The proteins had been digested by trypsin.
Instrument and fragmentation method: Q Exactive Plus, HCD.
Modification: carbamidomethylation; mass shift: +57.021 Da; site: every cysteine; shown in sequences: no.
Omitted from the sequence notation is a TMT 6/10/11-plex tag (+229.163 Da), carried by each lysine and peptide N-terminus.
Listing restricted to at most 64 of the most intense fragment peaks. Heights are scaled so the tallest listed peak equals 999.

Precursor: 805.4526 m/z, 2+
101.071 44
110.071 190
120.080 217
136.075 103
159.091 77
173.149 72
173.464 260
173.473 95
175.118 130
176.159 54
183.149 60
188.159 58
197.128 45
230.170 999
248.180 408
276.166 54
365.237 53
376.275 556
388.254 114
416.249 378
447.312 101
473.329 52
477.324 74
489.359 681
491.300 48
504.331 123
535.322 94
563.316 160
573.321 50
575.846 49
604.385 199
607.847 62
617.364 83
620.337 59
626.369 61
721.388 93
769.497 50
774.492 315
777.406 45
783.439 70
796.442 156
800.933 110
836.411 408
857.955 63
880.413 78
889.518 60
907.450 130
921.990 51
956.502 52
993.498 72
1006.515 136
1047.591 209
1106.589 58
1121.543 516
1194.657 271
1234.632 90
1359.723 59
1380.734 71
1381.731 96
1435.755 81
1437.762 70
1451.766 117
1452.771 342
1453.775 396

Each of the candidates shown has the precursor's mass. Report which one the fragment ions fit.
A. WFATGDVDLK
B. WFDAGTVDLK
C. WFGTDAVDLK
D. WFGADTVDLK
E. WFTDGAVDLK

Candidate C. Matched b and y fragment ions: 11 for A, 11 for B, 16 for C, 12 for D and 13 for E.

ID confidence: firm, 99%
Interpreted peaks: 230.17 (tag ion), 489.36 (y2), 376.28 (y1), 1121.54 (b8), 836.41 (b5), 416.25 (b1), 774.49 (y5), 1194.66 (y9), 120.08 (immonium F), 1047.59 (y8), 604.39 (y3), 563.32 (b2), 796.44 (precursor-H2O^2+), 1006.52 (b7), 907.45 (b6), 388.25 (a1), 535.32 (a2), 721.39 (b4), 1234.63 (b9), 159.09 (immonium W), 889.52 (y6), 620.34 (b3)